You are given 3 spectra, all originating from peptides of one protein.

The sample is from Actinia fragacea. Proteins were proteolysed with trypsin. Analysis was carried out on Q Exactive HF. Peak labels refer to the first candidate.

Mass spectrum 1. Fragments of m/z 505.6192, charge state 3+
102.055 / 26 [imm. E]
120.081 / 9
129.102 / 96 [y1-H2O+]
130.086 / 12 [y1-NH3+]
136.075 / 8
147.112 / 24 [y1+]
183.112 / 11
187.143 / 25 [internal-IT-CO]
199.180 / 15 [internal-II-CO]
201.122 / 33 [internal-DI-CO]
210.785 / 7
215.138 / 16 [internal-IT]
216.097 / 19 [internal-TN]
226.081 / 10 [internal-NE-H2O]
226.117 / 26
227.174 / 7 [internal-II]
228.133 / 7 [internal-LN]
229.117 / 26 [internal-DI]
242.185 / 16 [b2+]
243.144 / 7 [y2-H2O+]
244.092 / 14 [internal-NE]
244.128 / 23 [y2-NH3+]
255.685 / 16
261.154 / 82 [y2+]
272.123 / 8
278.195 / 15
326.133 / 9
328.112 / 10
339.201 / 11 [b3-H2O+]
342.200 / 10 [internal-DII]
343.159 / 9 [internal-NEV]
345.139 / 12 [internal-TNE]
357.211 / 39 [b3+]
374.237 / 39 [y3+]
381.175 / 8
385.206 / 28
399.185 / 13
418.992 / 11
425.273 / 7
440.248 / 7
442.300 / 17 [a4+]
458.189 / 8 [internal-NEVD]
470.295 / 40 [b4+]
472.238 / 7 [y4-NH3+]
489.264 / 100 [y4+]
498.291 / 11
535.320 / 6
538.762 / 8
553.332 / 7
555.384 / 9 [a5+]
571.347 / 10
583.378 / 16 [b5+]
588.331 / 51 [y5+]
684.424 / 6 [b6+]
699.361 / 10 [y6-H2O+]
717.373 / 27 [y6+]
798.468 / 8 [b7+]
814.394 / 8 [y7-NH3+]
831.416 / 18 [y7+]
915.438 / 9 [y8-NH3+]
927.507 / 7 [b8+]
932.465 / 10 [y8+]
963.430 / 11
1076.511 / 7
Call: LKDIITNEVDLNK
Reliability: 99%

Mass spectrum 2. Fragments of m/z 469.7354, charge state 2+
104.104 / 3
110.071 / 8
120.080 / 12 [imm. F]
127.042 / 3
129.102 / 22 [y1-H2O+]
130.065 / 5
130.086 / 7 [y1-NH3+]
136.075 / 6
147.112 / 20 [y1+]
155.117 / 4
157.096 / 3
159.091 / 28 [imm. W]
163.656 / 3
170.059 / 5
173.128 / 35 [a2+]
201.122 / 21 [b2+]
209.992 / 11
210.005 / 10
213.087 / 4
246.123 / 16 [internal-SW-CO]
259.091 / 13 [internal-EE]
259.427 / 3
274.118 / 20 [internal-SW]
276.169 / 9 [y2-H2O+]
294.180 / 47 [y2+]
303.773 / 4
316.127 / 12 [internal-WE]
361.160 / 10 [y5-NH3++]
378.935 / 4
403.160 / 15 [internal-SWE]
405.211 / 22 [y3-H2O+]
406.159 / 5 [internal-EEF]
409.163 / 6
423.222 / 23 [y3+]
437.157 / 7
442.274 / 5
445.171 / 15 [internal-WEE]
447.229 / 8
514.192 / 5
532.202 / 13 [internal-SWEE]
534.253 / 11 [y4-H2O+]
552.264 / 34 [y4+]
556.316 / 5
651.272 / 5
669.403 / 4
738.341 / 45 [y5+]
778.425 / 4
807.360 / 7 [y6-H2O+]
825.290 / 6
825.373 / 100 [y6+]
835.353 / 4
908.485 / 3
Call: ISWEEFK
Reliability: 99%

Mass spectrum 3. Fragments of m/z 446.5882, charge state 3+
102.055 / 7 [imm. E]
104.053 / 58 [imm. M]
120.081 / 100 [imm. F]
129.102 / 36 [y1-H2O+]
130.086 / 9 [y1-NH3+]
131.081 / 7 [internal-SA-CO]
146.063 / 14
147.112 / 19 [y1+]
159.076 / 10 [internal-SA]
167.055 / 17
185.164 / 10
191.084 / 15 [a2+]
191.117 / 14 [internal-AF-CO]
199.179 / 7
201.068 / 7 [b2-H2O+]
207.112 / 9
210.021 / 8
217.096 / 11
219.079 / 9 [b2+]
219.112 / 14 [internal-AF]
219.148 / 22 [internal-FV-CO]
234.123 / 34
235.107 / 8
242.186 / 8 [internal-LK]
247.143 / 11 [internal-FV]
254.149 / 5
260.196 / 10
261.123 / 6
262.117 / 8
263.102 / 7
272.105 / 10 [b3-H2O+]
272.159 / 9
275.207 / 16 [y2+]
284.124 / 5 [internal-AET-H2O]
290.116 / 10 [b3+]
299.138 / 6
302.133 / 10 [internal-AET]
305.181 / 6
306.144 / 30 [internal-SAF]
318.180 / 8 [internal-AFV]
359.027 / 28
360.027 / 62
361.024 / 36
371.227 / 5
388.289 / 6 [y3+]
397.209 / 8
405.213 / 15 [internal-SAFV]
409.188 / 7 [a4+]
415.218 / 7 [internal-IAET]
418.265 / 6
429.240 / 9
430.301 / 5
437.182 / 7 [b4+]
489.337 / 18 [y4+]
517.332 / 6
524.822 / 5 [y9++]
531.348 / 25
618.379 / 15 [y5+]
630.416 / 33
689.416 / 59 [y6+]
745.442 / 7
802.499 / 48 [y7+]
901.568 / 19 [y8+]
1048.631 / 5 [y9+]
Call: MSAFVIAETLKK
Reliability: 99%

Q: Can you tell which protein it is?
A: Reticulocalbin-2-like (LOC116288785, A0A6P8HFX3, Actinia tenebrosa).

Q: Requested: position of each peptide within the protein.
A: LKDIITNEVDLNK (146-158), ISWEEFK (198-204), MSAFVIAETLKK (253-264).

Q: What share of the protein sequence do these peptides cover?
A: Residues covered: 32; residues in the protein: 370; coverage: 9%.